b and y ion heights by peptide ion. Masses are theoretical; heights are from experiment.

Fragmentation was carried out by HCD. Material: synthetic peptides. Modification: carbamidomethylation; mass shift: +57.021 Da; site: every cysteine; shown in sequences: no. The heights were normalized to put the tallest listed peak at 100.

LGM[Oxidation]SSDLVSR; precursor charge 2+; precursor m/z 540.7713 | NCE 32
[171.113, 14.00] b2
[175.119, 6.00] y1
[262.151, 22.00] y2
[318.148, 17.00] b3
[361.219, 18.01] y3
[405.180, 3.00] b4
[455.719, 12.00] y8²⁺
[474.303, 25.00] y4
[484.229, 3.00] y9²⁺
[589.330, 23.00] y5
[607.239, 2.00] b6
[676.362, 42.99] y6
[763.394, 100.00] y7
[910.430, 9.00] y8
[967.451, 31.01] y9

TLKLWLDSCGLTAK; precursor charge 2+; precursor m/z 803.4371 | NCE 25
[147.113, 11.00] y1
[215.139, 9.00] b2
[218.150, 8.00] y2
[319.198, 16.00] y3
[343.234, 27.00] b3
[432.282, 4.00] y4
[456.318, 72.02] b4
[489.303, 7.00] y5
[642.397, 31.01] b5
[649.334, 7.00] y6
[696.371, 100.00] y12²⁺
[736.366, 25.00] y7
[752.913, 8.00] y13²⁺
[755.481, 23.00] b6
[851.393, 52.00] y8
[870.508, 13.00] b7
[964.477, 64.99] y9
[1150.556, 95.02] y10
[1263.640, 62.99] y11
[1287.677, 6.00] b11
[1388.724, 5.00] b12
[1391.735, 9.00] y12

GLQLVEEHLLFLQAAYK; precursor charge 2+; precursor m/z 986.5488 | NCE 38
[147.113, 31.01] y1
[171.113, 30.00] b2
[299.171, 100.00] b3
[310.176, 41.99] y2
[381.213, 25.00] y3
[412.255, 24.00] b4
[452.250, 21.00] y4
[511.324, 12.00] b5
[580.309, 20.00] y5
[640.366, 11.00] b6
[666.869, 2.00] y11²⁺
[693.393, 16.00] y6
[837.467, 1.00] y14²⁺
[840.461, 16.00] y7
[906.468, 20.00] b8
[953.545, 17.00] y8
[1019.552, 18.99] b9
[1066.630, 10.00] y9
[1132.636, 16.00] b10
[1203.688, 8.00] y10
[1279.704, 13.00] b11
[1332.731, 2.00] y11
[1392.789, 6.00] b12
[1461.774, 2.00] y12

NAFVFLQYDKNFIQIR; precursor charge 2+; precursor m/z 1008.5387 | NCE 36
[175.119, 22.00] y1
[186.087, 33.01] b2
[333.156, 100.00] b3
[416.262, 6.00] y3
[432.224, 25.00] b4
[676.414, 5.00] y5
[790.457, 20.00] y6
[918.552, 45.00] y7
[1033.579, 18.01] y8
[1196.642, 32.01] y9
[1324.701, 37.01] y10
[1437.785, 20.00] y11
[1584.853, 16.00] y12

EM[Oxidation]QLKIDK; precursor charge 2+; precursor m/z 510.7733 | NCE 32
[147.113, 73.83] y1
[262.140, 100.00] y2
[277.085, 28.56] b2
[375.224, 73.83] y3
[405.144, 16.66] b3
[446.252, 26.20] y7²⁺
[503.319, 73.83] y4
[616.403, 66.65] y5
[744.461, 64.31] y6
[874.434, 23.80] b7